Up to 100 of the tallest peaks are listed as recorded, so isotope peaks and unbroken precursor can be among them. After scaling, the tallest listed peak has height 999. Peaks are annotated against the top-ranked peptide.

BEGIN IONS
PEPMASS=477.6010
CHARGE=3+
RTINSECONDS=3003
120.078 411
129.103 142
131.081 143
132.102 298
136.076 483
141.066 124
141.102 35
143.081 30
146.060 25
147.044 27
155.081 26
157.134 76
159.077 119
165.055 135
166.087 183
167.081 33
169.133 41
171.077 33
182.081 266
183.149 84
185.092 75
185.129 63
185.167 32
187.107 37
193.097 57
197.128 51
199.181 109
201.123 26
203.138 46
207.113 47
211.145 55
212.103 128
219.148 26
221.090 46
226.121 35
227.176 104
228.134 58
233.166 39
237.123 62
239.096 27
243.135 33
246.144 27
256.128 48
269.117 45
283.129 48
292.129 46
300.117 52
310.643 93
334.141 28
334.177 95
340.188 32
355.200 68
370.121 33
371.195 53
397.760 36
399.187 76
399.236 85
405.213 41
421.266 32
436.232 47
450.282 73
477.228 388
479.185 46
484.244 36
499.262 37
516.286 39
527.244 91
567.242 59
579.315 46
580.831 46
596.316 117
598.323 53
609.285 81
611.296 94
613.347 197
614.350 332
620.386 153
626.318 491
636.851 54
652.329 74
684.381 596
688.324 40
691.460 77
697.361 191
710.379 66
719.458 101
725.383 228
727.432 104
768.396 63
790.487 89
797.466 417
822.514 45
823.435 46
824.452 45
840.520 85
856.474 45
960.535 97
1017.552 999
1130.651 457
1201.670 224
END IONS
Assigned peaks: 166.09 = y_1, 450.28 = y_3, 613.35 = y_4, 684.38 = y_5, 797.47 = y_6, 399.24 = y_6²⁺, 960.54 = y_7, 1017.55 = y_8, 1130.65 = y_9, 1201.67 = y_10, 636.85 = y_11²⁺, 159.08 = b_2, 596.32 = y_4-NH3, 334.18 = y_5-NH3²⁺, 141.07 = b_2-H2O, 212.10 = b_3-H2O, 131.08 = a_2, 143.08 = AA internal, 157.13 = AI-CO internal, 185.13 = AI internal, 405.21 = AIGY internal, 120.08 = imm(F), 136.08 = imm(Y)
Assignment: GTAAIGYLAYKRF [0.99]
Modifications: none | Elemental formula: C68H103N17O17 | Calculated mass: 1429.7718 Da | Intensity explained: 46% | Backbone bonds with an ion: 10 of 12 | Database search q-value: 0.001 | From protein: CDGSH iron-sulfur domain-containing protein 1 (CISD1, Q9NZ45) | Taxon: Homo sapiens | Precursor neutral mass: 1429.781 Da | Order taken from the database: G1-T2, K11-R12

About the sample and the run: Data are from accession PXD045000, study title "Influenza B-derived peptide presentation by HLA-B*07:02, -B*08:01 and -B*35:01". The specimen is from Homo sapiens. Recorded for this sample: strain: C1R.B*35:01; material: B-lymphoblastoid cells; genotype: transfected with HLA-B*35:01; treatment: uninfected; extract: HLA class I peptides immunopurified with W6/32 antibody; fraction: pool 4. No protease step here; the peptides were measured undigested. Data were collected on Q Exactive.